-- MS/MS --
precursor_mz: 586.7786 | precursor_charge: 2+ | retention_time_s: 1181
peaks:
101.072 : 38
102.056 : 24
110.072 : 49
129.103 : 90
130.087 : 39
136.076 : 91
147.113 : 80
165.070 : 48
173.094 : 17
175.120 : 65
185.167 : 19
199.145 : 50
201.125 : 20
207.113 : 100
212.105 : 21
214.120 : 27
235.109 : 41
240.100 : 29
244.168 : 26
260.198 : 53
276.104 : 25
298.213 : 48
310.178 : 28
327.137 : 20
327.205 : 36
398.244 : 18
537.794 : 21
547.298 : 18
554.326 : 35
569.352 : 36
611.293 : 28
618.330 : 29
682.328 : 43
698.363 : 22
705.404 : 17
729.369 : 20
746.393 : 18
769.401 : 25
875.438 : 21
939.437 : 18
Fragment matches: 147.113 = y1; 310.178 = y2; 698.363 = y6; 769.401 = y7; 276.104 = b2; 129.103 = y1-H2O; 130.087 = y1-NH3; 705.404 = y7-CH4SO; 212.105 = b2-CH4SO; 101.072 = imm(Q); 136.076 = imm(Y)
Suggested sequence: M[Oxidation]QQAGM[Oxidation]ALYK
Confidence: 99%
Other contenders: -
Modified residues: oxidation on M1 and oxidation on M6 | Theoretical neutral mass: 1171.5366 Da | Explained intensity: 33% | Protein match: N-alpha-acetyltransferase 25, NatB auxiliary subunit (NAA25, Q14CX7)

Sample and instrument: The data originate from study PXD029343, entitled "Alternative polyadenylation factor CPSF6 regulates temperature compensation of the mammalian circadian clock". Sample from Homo sapiens. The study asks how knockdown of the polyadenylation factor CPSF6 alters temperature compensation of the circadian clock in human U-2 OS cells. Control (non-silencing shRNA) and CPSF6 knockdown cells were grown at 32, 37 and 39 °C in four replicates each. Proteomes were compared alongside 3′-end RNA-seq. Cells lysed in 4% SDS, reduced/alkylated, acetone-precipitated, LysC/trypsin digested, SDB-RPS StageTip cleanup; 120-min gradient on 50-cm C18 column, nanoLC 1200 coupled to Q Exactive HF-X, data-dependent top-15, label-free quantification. Sample details: strain: U-2 OS; material: cells. The proteins had been digested by trypsin. Fragmentation by HCD.